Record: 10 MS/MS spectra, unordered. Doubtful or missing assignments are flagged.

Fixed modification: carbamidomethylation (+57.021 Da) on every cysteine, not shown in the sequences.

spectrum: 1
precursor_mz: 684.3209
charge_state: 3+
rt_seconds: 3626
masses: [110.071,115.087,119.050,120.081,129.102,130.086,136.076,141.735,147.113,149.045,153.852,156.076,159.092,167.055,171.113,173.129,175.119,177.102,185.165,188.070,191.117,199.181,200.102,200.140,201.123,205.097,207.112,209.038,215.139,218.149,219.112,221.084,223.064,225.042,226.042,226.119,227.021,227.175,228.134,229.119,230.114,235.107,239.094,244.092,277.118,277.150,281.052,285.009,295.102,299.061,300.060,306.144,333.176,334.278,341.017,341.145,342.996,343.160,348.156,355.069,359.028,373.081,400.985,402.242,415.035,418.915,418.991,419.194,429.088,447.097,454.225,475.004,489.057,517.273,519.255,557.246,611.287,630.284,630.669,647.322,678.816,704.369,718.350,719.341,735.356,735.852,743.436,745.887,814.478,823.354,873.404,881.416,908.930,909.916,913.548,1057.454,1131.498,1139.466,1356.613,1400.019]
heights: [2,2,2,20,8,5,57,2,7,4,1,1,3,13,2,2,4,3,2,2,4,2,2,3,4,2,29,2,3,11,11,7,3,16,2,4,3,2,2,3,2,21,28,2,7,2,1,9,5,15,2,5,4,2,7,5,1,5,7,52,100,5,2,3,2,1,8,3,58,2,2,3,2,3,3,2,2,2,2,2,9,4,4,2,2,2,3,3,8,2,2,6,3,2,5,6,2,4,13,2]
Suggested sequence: YAAFEIPQDIYAQWDAK, carrying a sodium ion in place of a proton (+21.982 Da) at an undetermined site
Probability correct: 0.90
Fragment ions: 147.113 is y(1)+, 218.149 is y(2)+, 333.176 is y(3)+, 519.255 is y(4)+, 647.322 is y(5)+, 718.350 is y(6)+, 881.416 is y(7)+, 1131.498 is y(9)+, 630.284 is y(10)++, 1356.613 is y(11)+, 678.816 is y(11)++, 735.356 is y(12)++, 873.404 is y(14)++, 908.930 is y(15)++, 235.107 is b(2)+, 306.144 is b(3)+, 1057.454 is b(9)+, 129.102 is y(1)-H2O+, 130.086 is y(1)-NH3+, 200.140 is y(2)-H2O+, 201.123 is y(2)-NH3+, 557.246 is y(9)-H2O++, 207.112 is a(2)+, 348.156 is internal AFE, 419.194 is internal AAFE, 120.081 is imm(F), 136.076 is imm(Y), 159.092 is imm(W), 735.852 is y(12)++ isotope

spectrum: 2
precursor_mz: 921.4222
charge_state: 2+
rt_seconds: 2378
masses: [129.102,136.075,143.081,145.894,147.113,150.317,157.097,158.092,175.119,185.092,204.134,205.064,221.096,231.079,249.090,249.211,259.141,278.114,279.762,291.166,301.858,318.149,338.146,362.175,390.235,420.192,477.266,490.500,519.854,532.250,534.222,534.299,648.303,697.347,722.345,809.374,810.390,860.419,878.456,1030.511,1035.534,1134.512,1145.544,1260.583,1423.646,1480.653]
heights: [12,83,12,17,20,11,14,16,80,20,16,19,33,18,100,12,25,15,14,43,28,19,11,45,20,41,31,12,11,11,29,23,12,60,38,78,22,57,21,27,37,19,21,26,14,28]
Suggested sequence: M(+15.99)TLGYDDGLYYGSVSGK
Probability correct: 0.99
Calculated monoisotopic mass: 1840.8189 Da; Precursor mass error: +5.9 ppm; Bonds covered: 13 of 16
Fragment ions: 147.113 is y(1)+, 204.134 is y(2)+, 291.166 is y(3)+, 390.235 is y(4)+, 477.266 is y(5)+, 697.347 is y(7)+, 860.419 is y(8)+, 1030.511 is y(10)+, 1145.544 is y(11)+, 1260.583 is y(12)+, 1423.646 is y(13)+, 1480.653 is y(14)+, 249.090 is b(2)+, 362.175 is b(3)+, 129.102 is y(1)-H2O+, 185.092 is b(2)-CH4SO+, 231.079 is b(2)-H2O+, 221.096 is a(2)+, 136.075 is imm(Y)

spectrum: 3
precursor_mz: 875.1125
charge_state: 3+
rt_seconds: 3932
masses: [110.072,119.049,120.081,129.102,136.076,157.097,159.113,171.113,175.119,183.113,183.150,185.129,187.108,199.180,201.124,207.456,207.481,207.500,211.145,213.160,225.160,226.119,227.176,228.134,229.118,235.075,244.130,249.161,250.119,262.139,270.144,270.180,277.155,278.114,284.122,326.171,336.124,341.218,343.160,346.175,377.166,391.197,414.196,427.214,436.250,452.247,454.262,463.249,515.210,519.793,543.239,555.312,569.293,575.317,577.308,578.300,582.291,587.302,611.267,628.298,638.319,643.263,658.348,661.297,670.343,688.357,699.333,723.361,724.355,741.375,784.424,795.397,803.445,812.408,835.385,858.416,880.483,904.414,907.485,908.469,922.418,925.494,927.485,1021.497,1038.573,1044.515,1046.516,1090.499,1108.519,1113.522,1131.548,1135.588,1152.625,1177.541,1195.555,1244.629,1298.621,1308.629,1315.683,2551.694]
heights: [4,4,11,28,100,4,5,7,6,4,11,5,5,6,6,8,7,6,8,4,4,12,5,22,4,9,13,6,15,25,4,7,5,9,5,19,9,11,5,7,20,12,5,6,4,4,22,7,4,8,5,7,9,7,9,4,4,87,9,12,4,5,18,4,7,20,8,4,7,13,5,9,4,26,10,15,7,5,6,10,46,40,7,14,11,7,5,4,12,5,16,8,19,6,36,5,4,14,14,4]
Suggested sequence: LGVENDIALLNYLSSVSM(+15.99)AP(+15.99)LDKE
Probability correct: 0.70
Fragment ions: 688.357 is y(6)+, 835.385 is y(7)+, 922.418 is y(8)+, 1021.497 is y(9)+, 1108.519 is y(10)+, 1195.555 is y(11)+, 1308.629 is y(12)+, 171.113 is b(2)+, 270.180 is b(3)+, 628.298 is b(6)+, 741.375 is b(7)+, 812.408 is b(8)+, 925.494 is b(9)+, 1038.573 is b(10)+, 1152.625 is b(11)+, 1315.683 is b(12)+, 670.343 is y(6)-H2O+, 858.416 is y(8)-CH4SO+, 904.414 is y(8)-H2O+, 1044.515 is y(10)-CH4SO+, 1090.499 is y(10)-H2O+, 1131.548 is y(11)-CH4SO+, 1177.541 is y(11)-H2O+, 1244.629 is y(12)-CH4SO+, 611.267 is b(6)-NH3+, 723.361 is b(7)-H2O+, 724.355 is b(7)-NH3+, 795.397 is b(8)-NH3+, 907.485 is b(9)-H2O+, 908.469 is b(9)-NH3+, 1135.588 is b(11)-NH3+, 784.424 is a(8)+, 129.102 is internal GV-CO, 157.097 is internal GV, 159.113 is internal SV-CO, 183.113 is internal LS-H2O, 185.129 is internal IA, 187.108 is internal SV, 199.180 is internal LL-CO, 201.124 is internal LS, 227.176 is internal LL, 228.134 is internal LN, 229.118 is internal VE, 235.075 is internal SM(+15.99), 244.130 is internal DK, 249.161 is internal YL-CO, 250.119 is internal NY-CO, 277.155 is internal YL, 278.114 is internal NY, 341.218 is internal LLN, 343.160 is internal VEN, 391.197 is internal LNY, 414.196 is internal NDIA, 136.076 is imm(Y)

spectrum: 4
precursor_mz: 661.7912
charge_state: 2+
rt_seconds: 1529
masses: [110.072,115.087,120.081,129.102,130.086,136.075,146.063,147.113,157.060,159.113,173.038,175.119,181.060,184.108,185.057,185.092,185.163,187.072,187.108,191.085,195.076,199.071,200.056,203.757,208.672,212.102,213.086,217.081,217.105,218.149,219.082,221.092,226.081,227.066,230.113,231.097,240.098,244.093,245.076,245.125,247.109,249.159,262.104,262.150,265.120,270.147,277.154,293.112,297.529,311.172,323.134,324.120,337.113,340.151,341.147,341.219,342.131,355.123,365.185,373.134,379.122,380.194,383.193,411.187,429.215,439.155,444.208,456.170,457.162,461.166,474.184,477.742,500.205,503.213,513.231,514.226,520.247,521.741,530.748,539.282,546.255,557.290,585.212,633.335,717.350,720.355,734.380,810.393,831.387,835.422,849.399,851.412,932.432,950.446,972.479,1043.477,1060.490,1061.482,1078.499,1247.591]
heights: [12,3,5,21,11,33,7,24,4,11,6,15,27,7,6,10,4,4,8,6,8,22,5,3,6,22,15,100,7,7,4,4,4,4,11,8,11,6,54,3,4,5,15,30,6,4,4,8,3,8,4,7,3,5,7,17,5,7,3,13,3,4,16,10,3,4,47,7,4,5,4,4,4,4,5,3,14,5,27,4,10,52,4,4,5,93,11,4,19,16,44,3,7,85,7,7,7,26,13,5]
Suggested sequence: DEQTEYLN(-17.03)EAK
Probability correct: 0.75
Fragment ions: 147.113 is y(1)+, 218.149 is y(2)+, 444.208 is y(4)+, 557.290 is y(5)+, 720.355 is y(6)+, 849.399 is y(7)+, 950.446 is y(8)+, 1078.499 is y(9)+, 245.076 is b(2)+, 373.134 is b(3)+, 474.184 is b(4)+, 129.102 is y(1)-H2O+, 130.086 is y(1)-NH3+, 539.282 is y(5)-H2O+, 270.147 is y(5)-H2O++, 831.387 is y(7)-H2O+, 932.432 is y(8)-H2O+, 1060.490 is y(9)-H2O+, 1061.482 is y(9)-NH3+, 530.748 is y(9)-H2O++, 227.066 is b(2)-H2O+, 355.123 is b(3)-H2O+, 456.170 is b(4)-H2O+, 457.162 is b(4)-NH3+, 585.212 is b(5)-H2O+, 217.081 is a(2)+, 212.102 is internal QT-H2O, 213.086 is internal TE-H2O, 230.113 is internal QT, 231.097 is internal TE, 249.159 is internal YL-CO, 265.120 is internal EY-CO, 277.154 is internal YL, 293.112 is internal EY, 340.151 is internal LN(-17.03)E, 411.187 is internal LN(-17.03)EA, 503.213 is internal EYLN(-17.03), 136.075 is imm(Y)

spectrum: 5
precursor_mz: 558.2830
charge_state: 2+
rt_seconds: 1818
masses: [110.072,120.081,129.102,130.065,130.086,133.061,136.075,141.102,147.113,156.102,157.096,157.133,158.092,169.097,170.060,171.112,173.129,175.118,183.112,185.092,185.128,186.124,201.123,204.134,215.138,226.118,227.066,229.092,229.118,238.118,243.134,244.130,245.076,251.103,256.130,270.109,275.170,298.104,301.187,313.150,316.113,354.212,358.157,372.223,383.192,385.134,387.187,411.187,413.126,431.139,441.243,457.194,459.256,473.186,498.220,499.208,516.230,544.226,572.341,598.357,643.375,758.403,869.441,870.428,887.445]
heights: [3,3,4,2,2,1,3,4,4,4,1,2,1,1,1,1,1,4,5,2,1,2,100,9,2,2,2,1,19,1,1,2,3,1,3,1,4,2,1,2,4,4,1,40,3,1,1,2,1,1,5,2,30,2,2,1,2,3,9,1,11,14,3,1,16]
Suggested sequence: DIEDAISPAGK
Probability correct: 0.65
Other contenders: DIEDALSPAGK, 0.30
I/L variants: identical fragment masses.
Fragment ions for the first candidate: 147.113 is y(1)+, 204.134 is y(2)+, 275.170 is y(3)+, 372.223 is y(4)+, 459.256 is y(5)+, 572.341 is y(6)+, 643.375 is y(7)+, 758.403 is y(8)+, 887.445 is y(9)+, 229.118 is b(2)+, 358.157 is b(3)+, 473.186 is b(4)+, 544.226 is b(5)+, 129.102 is y(1)-H2O+, 130.086 is y(1)-NH3+, 186.124 is y(2)-H2O+, 354.212 is y(4)-H2O+, 441.243 is y(5)-H2O+, 869.441 is y(9)-H2O+, 201.123 is a(2)+, 516.230 is a(5)+, 141.102 is internal PA-CO, 157.096 is internal SP-CO, 157.133 is internal AI-CO, 169.097 is internal PA, 185.092 is internal SP, 185.128 is internal AI, 215.138 is internal IE-CO, 226.118 is internal PAG, 227.066 is internal ED-H2O, 238.118 is internal SPA-H2O, 243.134 is internal IE, 245.076 is internal ED, 256.130 is internal SPA, 298.104 is internal EDA-H2O, 313.150 is internal SPAG, 316.113 is internal EDA, 387.187 is internal DAIS

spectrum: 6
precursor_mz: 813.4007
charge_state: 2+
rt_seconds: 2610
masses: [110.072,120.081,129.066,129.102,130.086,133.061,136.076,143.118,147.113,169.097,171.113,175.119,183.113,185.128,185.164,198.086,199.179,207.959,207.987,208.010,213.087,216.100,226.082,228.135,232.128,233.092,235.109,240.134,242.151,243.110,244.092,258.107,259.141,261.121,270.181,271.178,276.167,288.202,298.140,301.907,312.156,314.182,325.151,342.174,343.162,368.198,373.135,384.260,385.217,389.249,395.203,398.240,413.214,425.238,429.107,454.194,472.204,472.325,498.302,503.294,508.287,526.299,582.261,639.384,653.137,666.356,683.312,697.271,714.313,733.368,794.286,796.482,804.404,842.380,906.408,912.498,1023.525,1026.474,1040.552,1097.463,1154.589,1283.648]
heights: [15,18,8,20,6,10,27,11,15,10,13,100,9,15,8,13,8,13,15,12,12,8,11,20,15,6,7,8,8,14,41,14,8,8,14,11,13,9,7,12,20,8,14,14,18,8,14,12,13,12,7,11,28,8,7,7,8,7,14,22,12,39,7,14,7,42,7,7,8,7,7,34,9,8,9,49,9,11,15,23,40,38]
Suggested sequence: VN(+0.98)QENQVFYNLTR
Probability correct: 0.98
Calculated monoisotopic mass: 1624.7845 Da; Precursor mass error: +1.4 ppm; Bonds covered: 9 of 12
Fragment ions: 175.119 is y(1)+, 276.167 is y(2)+, 389.249 is y(3)+, 503.294 is y(4)+, 666.356 is y(5)+, 912.498 is y(7)+, 1040.552 is y(8)+, 1154.589 is y(9)+, 1283.648 is y(10)+, 343.162 is b(3)+, 472.204 is b(4)+, 714.313 is b(6)+, 259.141 is y(2)-NH3+, 1023.525 is y(8)-NH3+, 325.151 is b(3)-H2O+, 454.194 is b(4)-H2O+, 697.271 is b(6)-NH3+, 804.404 is prec-H2O++, 373.135 is internal N(+0.98)QE, 120.081 is imm(F), 136.076 is imm(Y)

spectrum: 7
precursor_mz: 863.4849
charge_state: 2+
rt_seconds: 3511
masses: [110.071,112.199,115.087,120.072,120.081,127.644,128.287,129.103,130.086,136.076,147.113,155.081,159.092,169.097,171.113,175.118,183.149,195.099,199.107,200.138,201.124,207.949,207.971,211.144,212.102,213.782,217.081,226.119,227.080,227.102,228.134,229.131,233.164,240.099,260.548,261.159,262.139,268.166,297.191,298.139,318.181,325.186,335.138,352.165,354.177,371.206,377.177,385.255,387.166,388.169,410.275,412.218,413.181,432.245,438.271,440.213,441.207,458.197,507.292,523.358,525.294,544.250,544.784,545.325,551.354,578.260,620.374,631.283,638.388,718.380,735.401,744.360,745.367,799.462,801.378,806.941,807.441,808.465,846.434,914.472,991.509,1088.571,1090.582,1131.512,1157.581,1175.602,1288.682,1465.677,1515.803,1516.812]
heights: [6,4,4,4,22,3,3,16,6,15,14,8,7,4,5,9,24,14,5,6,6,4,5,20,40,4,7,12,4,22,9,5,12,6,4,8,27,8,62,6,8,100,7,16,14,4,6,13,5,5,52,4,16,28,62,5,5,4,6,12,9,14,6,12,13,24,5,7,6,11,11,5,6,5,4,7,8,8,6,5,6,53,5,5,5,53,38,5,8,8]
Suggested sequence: LPGGIISPQQW(+3.99)LGIDK
Probability correct: 0.90
Calculated monoisotopic mass: 1724.9461 Da; Precursor mass error: +5.3 ppm; Bonds covered: 13 of 15
Fragment ions: 147.113 is y(1)+, 262.139 is y(2)+, 432.245 is y(4)+, 545.325 is y(5)+, 735.401 is y(6)+, 991.509 is y(8)+, 1088.571 is y(9)+, 544.784 is y(9)++, 1175.602 is y(10)+, 1288.682 is y(11)+, 1515.803 is y(14)+, 806.941 is y(15)++, 211.144 is b(2)+, 268.166 is b(3)+, 325.186 is b(4)+, 438.271 is b(5)+, 551.354 is b(6)+, 638.388 is b(7)+, 129.103 is y(1)-H2O+, 130.086 is y(1)-NH3+, 718.380 is y(6)-NH3+, 846.434 is y(7)-NH3+, 1157.581 is y(10)-H2O+, 620.374 is b(7)-H2O+, 183.149 is a(2)+, 297.191 is a(4)+, 410.275 is a(5)+, 523.358 is a(6)+, 155.081 is internal PG, 171.113 is internal GI, 201.124 is internal IS, 212.102 is internal PGG, 226.119 is internal PQ, 228.134 is internal GGI, 354.177 is internal PQQ, 441.207 is internal SPQQ, 544.250 is internal PQQW(+3.99), 159.092 is imm(W), 807.441 is y(15)++ isotope, 1516.812 is y(14)+ isotope

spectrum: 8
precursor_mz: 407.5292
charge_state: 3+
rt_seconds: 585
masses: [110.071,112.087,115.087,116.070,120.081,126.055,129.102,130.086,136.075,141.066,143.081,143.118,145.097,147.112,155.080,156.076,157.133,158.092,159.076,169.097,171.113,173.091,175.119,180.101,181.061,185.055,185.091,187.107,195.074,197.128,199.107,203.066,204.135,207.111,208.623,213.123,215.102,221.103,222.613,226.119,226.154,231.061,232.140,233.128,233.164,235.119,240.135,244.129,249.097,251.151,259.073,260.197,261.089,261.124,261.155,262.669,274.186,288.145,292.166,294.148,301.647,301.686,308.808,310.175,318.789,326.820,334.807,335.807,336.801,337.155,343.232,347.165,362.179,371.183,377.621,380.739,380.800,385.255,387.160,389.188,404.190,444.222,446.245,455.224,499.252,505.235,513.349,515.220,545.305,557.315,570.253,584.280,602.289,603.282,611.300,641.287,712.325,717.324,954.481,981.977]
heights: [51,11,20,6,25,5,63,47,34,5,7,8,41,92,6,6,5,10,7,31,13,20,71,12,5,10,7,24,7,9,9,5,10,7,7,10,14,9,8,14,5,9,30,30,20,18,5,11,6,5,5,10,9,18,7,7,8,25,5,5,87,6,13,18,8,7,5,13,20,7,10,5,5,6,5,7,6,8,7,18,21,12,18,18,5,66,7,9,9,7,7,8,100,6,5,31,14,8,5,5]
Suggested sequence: KQM(+15.99)VDGTPDGR at M+1
Probability correct: 0.99
Calculated monoisotopic mass: 1218.5663 Da; Bonds covered: 7 of 10
Fragment ions: 175.119 is y(1)+, 232.140 is y(2)+, 347.165 is y(3)+, 444.222 is y(4)+, 222.613 is y(4)++, 602.289 is y(6)+, 301.647 is y(6)++, 717.324 is y(7)+, 404.190 is b(3)+, 158.092 is y(1)-NH3+, 584.280 is y(6)-H2O+, 240.135 is b(2)-NH3+, 120.081 is b(2)-H2O++, 112.087 is imm(R-NH3)

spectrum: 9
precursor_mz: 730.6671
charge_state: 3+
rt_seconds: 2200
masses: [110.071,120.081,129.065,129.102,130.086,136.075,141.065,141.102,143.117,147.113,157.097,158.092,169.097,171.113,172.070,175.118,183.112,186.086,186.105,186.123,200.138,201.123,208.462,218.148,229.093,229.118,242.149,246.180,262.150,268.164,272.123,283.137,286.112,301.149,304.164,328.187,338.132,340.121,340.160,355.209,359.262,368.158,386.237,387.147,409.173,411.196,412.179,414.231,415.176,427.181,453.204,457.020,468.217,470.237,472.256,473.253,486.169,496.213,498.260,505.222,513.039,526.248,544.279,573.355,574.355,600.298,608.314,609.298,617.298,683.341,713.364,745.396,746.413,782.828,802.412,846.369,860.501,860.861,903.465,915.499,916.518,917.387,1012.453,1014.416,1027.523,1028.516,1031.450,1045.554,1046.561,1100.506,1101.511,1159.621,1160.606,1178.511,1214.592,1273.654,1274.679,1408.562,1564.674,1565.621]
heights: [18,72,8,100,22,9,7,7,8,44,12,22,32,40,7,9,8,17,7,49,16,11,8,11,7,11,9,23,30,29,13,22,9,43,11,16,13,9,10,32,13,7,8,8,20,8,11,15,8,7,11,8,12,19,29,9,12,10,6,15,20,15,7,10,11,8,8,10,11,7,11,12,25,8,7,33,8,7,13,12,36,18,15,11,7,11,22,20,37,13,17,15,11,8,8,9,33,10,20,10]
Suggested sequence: IGAGGNGVGVDDFNADNFDHAK
Probability correct: 0.99
Calculated monoisotopic mass: 2188.9774 Da; Precursor mass error: +1.0 ppm; Bonds covered: 13 of 21
Fragment ions: 147.113 is y(1)+, 218.148 is y(2)+, 355.209 is y(3)+, 617.298 is y(5)+, 846.369 is y(7)+, 1031.450 is y(9)+, 1178.511 is y(10)+, 1408.562 is y(12)+, 1564.674 is y(14)+, 782.828 is y(14)++, 860.861 is y(16)++, 171.113 is b(2)+, 242.149 is b(3)+, 470.237 is b(6)+, 683.341 is b(9)+, 1012.453 is b(12)+, 129.102 is y(1)-H2O+, 130.086 is y(1)-NH3+, 200.138 is y(2)-H2O+, 201.123 is y(2)-NH3+, 415.176 is y(7)-NH3++, 1014.416 is y(9)-NH3+, 453.204 is b(6)-NH3+, 608.314 is b(8)-H2O+, 609.298 is b(8)-NH3+, 143.117 is a(2)+, 186.086 is internal GAG, 229.093 is internal GGN, 272.123 is internal GVD, 286.112 is internal GGNG, 387.147 is internal GVDD, 110.071 is imm(H), 120.081 is imm(F)

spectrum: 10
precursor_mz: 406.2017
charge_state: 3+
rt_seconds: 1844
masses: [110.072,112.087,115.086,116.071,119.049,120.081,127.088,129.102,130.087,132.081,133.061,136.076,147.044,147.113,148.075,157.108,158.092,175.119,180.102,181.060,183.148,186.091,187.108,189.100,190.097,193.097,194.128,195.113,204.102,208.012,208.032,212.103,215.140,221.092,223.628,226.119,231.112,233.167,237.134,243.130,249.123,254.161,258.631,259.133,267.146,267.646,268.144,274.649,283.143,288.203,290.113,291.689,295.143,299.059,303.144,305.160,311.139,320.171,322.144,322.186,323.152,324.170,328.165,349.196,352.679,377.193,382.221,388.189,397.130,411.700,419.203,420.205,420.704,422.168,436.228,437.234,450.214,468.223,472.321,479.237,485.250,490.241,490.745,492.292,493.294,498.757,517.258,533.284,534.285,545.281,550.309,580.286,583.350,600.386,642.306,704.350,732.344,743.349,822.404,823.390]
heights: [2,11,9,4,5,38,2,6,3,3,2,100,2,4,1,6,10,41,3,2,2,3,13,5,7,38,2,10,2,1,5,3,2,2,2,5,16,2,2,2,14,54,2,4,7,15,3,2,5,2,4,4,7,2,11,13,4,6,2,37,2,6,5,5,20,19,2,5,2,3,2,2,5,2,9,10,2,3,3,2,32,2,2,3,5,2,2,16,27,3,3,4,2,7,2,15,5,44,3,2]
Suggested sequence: GYRPQ(-17.03)FYFR
Probability correct: 0.70
Fragment ions: 175.119 is y(1)+, 322.186 is y(2)+, 485.250 is y(3)+, 243.130 is y(3)++, 743.349 is y(5)+, 420.704 is y(6)++, 498.757 is y(7)++, 580.286 is y(8)++, 221.092 is b(2)+, 377.193 is b(3)+, 189.100 is b(3)++, 732.344 is b(6)+, 157.108 is y(1)-H2O+, 158.092 is y(1)-NH3+, 305.160 is y(2)-NH3+, 468.223 is y(3)-NH3+, 490.241 is y(7)-NH3++, 193.097 is a(2)+, 349.196 is a(3)+, 704.350 is a(6)+, 254.161 is internal RP, 283.143 is internal FY-CO, 311.139 is internal FY, 320.171 is internal YR, 422.168 is internal Q(-17.03)FY, 112.087 is imm(R-NH3), 120.081 is imm(F), 136.076 is imm(Y), 490.745 is y(7)-NH3++ isotope

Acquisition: The enzyme used for digestion was trypsin. Instrument and fragmentation method: Q Exactive, HCD.